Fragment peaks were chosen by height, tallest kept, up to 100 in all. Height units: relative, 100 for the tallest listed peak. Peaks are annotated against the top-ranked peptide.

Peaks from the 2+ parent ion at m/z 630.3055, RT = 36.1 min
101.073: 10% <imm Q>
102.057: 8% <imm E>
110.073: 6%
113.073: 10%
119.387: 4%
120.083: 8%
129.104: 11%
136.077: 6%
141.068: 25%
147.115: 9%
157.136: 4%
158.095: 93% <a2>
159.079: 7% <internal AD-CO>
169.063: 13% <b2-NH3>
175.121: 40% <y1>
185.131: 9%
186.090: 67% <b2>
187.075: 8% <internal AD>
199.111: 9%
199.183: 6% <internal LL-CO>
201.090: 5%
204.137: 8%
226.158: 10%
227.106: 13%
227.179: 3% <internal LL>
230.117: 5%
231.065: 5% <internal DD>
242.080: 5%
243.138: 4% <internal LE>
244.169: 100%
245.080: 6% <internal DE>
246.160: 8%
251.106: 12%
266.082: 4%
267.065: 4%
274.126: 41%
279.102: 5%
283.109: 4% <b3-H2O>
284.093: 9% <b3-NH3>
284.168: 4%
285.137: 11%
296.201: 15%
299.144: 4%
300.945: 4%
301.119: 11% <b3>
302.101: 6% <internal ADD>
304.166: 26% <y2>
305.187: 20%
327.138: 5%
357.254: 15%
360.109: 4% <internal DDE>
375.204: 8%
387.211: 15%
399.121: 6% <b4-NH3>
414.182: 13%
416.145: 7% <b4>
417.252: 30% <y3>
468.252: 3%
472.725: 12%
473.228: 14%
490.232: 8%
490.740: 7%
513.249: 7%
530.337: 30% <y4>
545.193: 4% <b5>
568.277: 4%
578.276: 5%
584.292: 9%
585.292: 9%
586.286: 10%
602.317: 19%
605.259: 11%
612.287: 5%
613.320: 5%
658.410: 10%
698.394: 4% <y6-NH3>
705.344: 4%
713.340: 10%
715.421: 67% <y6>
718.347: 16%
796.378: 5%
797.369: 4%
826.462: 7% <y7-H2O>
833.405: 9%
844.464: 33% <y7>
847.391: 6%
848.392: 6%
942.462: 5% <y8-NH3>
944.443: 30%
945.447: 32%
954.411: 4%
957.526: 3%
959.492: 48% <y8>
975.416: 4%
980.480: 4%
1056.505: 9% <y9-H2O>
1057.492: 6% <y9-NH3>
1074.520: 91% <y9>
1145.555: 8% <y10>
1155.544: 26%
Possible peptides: {"NADDEGQLLER": "99%"}
Mods: none | Calculated monoisotopic mass: 1258.5790 Da | Error: +13.9 ppm | Taxon: Carnobacterium divergens | Observed mass: 1258.596 Da
Apparently also in the isolation window: FHEVAETQPELDDEAR [z=3] - y2 246.160, b2 285.137, y3 375.204, b3 414.182, y4 490.232, b4 513.249, b5 584.292, y5 605.259, b6 713.340, y6 718.347, y7 847.391, y8 944.443

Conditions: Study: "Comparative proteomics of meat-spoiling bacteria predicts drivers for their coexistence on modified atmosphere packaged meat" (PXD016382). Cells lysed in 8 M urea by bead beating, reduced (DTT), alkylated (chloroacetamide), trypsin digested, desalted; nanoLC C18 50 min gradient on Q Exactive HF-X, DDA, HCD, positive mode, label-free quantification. Experimental condition: material: bacterial cells; medium: meat simulation medium; time: exponential growth phase. The proteins had been digested by trypsin. Spectra were recorded on Q Exactive HF-X using HCD fragmentation.